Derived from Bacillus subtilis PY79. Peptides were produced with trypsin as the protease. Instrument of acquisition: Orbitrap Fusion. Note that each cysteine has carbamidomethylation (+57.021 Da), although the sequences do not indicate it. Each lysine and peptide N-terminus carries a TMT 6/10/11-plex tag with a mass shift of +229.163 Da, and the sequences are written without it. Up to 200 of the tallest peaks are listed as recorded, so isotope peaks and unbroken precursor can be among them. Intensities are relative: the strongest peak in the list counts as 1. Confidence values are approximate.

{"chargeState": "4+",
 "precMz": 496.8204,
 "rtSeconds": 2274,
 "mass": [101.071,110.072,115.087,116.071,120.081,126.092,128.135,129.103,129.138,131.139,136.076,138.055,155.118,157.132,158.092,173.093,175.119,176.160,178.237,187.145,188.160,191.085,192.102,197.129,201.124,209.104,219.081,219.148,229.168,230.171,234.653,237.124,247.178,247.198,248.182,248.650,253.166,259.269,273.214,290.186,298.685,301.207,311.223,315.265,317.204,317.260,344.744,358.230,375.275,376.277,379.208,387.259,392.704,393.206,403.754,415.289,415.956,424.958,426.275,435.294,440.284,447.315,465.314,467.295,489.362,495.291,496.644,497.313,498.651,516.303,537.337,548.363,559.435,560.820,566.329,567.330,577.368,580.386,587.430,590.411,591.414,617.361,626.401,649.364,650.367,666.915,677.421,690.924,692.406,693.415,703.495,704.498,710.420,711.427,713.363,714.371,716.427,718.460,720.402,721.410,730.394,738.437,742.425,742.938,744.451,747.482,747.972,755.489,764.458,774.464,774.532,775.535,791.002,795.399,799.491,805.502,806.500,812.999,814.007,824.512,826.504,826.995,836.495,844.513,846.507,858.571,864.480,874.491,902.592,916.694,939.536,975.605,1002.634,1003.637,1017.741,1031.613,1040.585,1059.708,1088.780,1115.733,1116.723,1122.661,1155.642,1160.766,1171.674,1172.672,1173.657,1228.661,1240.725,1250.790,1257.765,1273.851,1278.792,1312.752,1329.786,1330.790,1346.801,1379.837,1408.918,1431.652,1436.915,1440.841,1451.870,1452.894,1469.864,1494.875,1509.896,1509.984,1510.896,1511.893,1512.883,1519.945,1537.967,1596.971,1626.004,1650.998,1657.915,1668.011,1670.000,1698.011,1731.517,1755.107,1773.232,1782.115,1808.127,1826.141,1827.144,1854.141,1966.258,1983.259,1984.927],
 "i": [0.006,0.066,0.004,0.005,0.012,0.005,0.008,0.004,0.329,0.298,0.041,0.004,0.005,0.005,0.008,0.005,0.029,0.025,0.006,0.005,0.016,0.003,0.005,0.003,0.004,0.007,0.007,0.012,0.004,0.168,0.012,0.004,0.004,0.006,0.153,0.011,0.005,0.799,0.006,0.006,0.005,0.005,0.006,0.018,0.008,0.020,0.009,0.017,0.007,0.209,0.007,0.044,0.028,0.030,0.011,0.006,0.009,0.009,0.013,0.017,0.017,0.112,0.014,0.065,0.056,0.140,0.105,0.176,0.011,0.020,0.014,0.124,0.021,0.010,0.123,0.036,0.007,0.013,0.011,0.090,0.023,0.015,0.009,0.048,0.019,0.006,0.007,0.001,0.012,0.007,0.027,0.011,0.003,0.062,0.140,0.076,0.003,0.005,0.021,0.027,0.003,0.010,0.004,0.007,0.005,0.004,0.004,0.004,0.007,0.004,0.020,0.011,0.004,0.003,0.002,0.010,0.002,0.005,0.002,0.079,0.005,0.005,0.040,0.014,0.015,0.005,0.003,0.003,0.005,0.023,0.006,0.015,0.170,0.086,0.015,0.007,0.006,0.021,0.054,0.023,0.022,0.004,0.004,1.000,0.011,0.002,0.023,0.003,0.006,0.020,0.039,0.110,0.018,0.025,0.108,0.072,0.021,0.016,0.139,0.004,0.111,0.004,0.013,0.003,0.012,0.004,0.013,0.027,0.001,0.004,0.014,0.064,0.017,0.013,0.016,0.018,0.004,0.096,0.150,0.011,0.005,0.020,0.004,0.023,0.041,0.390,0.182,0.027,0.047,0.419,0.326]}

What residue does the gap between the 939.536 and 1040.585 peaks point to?
The peaks are 101.049 apart, matching threonine (T) with residue mass 101.048.

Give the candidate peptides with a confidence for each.
KKTDIYTAK [99%]

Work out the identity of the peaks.
376.277 y1 | 447.315 y2 | 548.363 y3 | 711.427 y4 | 824.512 y5 | 939.536 y6 | 1040.585 y7 | 587.430 b1 | 1160.766 b4 | 1273.851 b5 | 1436.915 b6 | 1537.967 b7 | 693.415 y4-H2O | 403.754 y5-H2O²⁺ | 1379.837 y8-H2O | 1519.945 b7-H2O | 559.435 a1 | 916.694 a2 | 1017.741 a3 | 1408.918 a6 | 136.076 immonium Y | 230.171 tag ion | 128.135 reporter | 129.138 reporter | 131.139 reporter

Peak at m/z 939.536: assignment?
That peak, m/z 939.536, is y6: the last 6 residues (DIYTAK), charge 1+.

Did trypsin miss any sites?
Count: 2. Location: after K1 and K2.

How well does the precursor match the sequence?
Calc. m/z 496.8208, error -0.8 ppm.

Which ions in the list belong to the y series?
y1, y2, y3, y4, y5, y6 and y7.